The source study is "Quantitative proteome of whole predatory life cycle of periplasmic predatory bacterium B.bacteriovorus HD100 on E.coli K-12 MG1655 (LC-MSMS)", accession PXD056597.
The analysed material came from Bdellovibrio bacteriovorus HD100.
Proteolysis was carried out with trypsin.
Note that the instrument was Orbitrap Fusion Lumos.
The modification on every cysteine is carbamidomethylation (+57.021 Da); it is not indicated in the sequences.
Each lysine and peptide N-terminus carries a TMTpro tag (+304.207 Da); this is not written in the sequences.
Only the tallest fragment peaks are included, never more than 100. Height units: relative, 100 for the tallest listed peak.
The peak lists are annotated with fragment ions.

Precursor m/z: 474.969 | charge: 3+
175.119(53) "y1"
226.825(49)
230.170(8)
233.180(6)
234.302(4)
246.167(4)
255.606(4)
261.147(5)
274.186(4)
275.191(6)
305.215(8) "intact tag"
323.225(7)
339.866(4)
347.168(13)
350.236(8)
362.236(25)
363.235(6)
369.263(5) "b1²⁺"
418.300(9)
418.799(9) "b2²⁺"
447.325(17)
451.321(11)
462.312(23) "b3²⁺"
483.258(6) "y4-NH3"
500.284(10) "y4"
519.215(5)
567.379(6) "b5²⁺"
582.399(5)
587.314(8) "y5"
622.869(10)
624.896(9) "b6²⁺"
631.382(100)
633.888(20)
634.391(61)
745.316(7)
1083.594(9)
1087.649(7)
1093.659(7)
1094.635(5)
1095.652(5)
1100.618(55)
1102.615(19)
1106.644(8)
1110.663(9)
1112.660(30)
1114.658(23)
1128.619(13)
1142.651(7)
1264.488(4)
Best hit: KVSPLDR, near certain
Elemental formula: C51[13C]14H113N13[15N]4O17
Calculated monoisotopic mass: 1421.8851 Da
Matched intensity: 19%
Backbone bonds with an ion: 5 of 6
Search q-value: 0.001
From protein: Uncharacterized protein (Bd3345, Q6MI31)
Protein's organism: Bdellovibrio bacteriovorus
Neutral mass: 1421.885 Da